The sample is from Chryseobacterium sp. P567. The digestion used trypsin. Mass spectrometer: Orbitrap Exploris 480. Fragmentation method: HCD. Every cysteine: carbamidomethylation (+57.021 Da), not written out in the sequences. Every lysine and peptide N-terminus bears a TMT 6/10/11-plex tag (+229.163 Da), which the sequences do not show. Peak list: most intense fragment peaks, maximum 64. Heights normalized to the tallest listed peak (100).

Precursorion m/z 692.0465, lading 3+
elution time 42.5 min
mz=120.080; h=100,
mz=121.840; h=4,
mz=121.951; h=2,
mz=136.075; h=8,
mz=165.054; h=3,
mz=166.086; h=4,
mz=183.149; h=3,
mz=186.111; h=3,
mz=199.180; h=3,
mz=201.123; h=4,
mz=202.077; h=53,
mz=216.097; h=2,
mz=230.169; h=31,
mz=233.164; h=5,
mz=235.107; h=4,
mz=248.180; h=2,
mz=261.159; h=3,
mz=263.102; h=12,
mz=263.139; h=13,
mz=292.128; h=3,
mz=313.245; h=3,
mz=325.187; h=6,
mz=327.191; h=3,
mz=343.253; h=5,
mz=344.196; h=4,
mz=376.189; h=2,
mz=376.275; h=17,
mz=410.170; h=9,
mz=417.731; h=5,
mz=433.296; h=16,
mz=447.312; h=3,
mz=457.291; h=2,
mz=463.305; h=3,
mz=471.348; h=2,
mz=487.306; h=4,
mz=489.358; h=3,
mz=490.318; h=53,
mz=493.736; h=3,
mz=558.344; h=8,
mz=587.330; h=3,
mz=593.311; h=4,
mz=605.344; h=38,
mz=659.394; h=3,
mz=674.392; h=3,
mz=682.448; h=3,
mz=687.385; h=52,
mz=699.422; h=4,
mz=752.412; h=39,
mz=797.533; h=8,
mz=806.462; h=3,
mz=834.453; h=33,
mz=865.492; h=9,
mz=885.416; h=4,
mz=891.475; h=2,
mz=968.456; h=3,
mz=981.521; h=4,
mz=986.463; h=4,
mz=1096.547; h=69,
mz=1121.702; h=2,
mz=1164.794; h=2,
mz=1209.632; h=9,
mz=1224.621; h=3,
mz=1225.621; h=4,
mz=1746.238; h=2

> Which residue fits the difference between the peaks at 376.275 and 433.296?
Gap of 57.021 observed, consistent with residue mass 57.021 for glycine (G).

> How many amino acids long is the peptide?
The peptide has 15 residues.

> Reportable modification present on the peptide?
No, nothing to report.

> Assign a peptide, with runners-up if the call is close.
IGSAEFFDILFDGGK
Assignment confidence: 99%

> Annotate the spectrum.
120.080 -> Imm-F, 216.097 -> internal GSA, 230.169 -> tag ion, 233.164 -> internal LF-CO, 235.107 -> internal FD-CO, 261.159 -> internal LF, 263.102 -> internal FD, 343.253 -> b1, 376.275 -> y1, 410.170 -> internal FFD, 433.296 -> y2, 487.306 -> b3, 490.318 -> y3, 558.344 -> b4, 587.330 -> y4-H2O, 605.344 -> y4, 659.394 -> a5, 687.385 -> b5, 752.412 -> y5, 806.462 -> a6, 834.453 -> b6, 865.492 -> y6, 981.521 -> b7, 1096.547 -> b8, 1209.632 -> b9

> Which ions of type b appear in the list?
b1, b3, b4, b5, b6, b7, b8 and b9.